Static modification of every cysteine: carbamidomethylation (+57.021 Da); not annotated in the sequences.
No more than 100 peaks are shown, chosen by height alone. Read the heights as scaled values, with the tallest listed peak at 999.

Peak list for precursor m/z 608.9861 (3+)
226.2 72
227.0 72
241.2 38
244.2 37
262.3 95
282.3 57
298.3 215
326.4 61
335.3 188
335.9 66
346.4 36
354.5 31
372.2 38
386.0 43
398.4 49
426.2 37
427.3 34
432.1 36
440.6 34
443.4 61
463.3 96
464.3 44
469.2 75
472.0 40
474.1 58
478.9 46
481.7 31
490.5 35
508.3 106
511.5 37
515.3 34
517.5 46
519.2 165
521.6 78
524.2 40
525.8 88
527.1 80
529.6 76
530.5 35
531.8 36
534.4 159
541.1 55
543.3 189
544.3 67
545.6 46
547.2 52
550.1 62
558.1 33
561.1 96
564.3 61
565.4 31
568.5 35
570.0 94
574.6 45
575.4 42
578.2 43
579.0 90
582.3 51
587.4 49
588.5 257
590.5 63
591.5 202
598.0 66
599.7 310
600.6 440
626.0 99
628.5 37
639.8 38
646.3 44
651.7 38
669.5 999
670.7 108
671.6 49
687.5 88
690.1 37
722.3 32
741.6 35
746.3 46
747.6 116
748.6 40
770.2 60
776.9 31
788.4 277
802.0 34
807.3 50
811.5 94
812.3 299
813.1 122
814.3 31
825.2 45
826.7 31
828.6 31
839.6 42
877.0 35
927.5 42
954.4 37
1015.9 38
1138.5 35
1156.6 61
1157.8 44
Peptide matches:
#1 TTEDKAAAPEAAPAEKPK	99%
Modifications: none | Bonds covered: 10 of 17 | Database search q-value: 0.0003 | Observed mass: 1823.936 Da
Peak labels:
- y2, 244.2
- y6++, 335.3
- y3, 372.2
- y10++, 519.2
- b11-H2O++, 534.4
- b11++, 543.3
- b12++, 579.0
- y13++, 626.0
- b6, 646.3
- y6, 669.5
- y6 isotope, 670.7
- y15++, 747.6
- b8, 788.4
- y8, 811.5
- y16++, 812.3
- b12, 1156.6
- b12 isotope, 1157.8

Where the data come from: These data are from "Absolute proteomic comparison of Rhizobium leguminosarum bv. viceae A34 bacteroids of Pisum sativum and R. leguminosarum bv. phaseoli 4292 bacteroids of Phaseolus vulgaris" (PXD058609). Bacteroid proteomes of near isogenic Rhizobium leguminosarum strains were compared between pea nodules (bv. viciae A34) and common bean nodules (bv. phaseoli 4292). Absolute protein abundance was measured with a Hi3 spike-in standard, using three biological replicates each run three times. Bacteroids purified from nodules, proteins acetone-precipitated, reduced, alkylated, digested with trypsin/Lys-C, spiked with Hi3 Phos B standard; nanoACQUITY UPLC 100 min gradient, LTQ-Orbitrap. Proteins were proteolysed with trypsin. These are CID spectra acquired on LTQ Orbitrap. The fragment scans are low resolution (about ±0.5 m/z).